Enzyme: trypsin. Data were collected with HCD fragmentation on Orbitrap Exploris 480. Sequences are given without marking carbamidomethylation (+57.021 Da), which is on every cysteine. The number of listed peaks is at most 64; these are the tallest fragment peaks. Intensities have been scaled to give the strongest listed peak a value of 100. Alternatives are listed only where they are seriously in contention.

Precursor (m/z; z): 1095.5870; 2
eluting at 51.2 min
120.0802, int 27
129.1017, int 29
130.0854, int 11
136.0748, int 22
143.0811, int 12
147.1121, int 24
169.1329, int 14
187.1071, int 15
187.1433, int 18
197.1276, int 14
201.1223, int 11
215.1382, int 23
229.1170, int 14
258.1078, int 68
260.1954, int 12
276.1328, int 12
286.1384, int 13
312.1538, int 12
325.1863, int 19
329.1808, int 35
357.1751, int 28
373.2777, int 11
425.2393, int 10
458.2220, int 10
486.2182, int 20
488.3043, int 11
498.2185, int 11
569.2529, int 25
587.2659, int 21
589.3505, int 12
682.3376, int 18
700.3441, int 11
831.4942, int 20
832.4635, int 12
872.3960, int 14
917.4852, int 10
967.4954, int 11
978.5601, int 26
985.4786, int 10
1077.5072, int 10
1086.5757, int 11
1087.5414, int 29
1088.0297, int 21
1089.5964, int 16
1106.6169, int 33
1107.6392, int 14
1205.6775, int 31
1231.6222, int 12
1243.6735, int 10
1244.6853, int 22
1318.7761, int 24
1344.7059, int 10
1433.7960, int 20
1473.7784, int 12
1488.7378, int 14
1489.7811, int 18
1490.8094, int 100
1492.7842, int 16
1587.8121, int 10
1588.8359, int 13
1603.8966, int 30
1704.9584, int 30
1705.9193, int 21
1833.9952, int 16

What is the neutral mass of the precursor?
Result 2189.159 Da; calc: (m/z − 1.00728) × 2.

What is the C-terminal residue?
K (lysine).

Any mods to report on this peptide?
None to report.

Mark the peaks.
147.1121 -> y1+ +K, 260.1954 -> y2+ +L, 373.2777 -> y3+ +L, 488.3043 -> y4+ +D, 589.3505 -> y5+ +T, 831.4942 -> y7+ +NK, 978.5601 -> y8+ +F, 1106.6169 -> y9+ +Q, 1205.6775 -> y10+ +V, 1318.7761 -> y11+ +L, 1433.7960 -> y12+ +D, 1490.8094 -> y13+ +G, 1603.8966 -> y14+ +L, 1704.9584 -> y15+ +T, 1833.9952 -> y16+ +E, 917.4852 -> y16++, 143.0811 -> b2+ +AA, 258.1078 -> b3+ +D, 357.1751 -> b4+ +V, 486.2182 -> b5+ +E, 587.2659 -> b6+ +T, 700.3441 -> b7+ +L, 872.3960 -> b9+ +GD, 985.4786 -> b10+ +L, 129.1017 -> y1-H2O+, 130.0854 -> y1-NH3+, 1089.5964 -> y9-NH3+, 1473.7784 -> y13-NH3+, 569.2529 -> b6-H2O+, 682.3376 -> b7-H2O+, 329.1808 -> a4+, 458.2220 -> a5+, 1086.5757 -> parent-H2O++, 187.1433 -> internal TL-CO, 197.1276 -> internal TL-H2O, 201.1223 -> internal VE-CO, 215.1382 -> internal TL, 229.1170 -> internal VE, 276.1328 -> internal QF, 286.1384 -> internal ADV, 120.0802 -> immonium F

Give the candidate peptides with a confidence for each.
AADVETLGDLVQFNKTDLLK
Posterior probability: 99%
Close rivals: -

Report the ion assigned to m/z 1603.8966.
The signal at m/z 1603.8966 is annotated y14+: the last 14 residues (LGDLVQFNKTDLLK), charge 1+.

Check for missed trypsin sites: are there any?
1 left uncut: after K15.